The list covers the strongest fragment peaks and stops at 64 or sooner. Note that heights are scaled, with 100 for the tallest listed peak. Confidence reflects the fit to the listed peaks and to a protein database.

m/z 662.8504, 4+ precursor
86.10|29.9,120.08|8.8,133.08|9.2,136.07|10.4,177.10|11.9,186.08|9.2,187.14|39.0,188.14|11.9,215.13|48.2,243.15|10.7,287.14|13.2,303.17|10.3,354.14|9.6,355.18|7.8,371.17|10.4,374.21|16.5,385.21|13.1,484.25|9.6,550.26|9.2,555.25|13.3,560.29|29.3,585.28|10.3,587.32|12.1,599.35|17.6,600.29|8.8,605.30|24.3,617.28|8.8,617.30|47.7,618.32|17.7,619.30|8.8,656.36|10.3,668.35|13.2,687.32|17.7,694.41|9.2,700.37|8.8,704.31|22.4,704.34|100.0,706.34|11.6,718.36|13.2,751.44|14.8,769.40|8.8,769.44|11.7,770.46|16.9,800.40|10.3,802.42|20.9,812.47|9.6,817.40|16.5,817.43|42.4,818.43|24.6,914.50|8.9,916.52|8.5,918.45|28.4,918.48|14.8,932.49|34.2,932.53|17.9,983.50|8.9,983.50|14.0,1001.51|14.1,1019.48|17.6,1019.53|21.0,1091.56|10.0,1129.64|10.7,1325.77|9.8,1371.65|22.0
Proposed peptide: TLIDVGLGYITLGQNATTLSGGEAQR, fairly high, 90%
Molecular formula: C114H190N32O40
Theoretical neutral mass: 2647.3817 Da
Matched intensity: 42%
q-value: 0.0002
Source protein: UvrABC system protein A (uvrA, Q9ZLD6)
Taxon: Helicobacter pylori
Neutral mass: 2647.372 Da
Stretches of unproven order: T1-G6, L7-G8, T11-T17, T18-L19, G22-E23, Q25-R26
Fragment assignments:
86.10  imm. L/I
287.14  NAT internal
303.17  y2+
371.17  GQNA internal
374.21  y3+
560.29  y5+
599.35  b6+
617.30  y6+
687.32  y7-NH3+
694.41  b7-H2O+
704.34  y7+
751.44  b8-H2O+
769.44  b8+
800.40  y8-NH3+
802.42  y16++
914.50  b9-H2O+
918.45  y9+
932.49  b9+
1001.51  y10-H2O+
1371.65  y14-H2O+

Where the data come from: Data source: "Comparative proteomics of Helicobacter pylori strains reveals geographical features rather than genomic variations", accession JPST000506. Proteolysis was carried out with trypsin.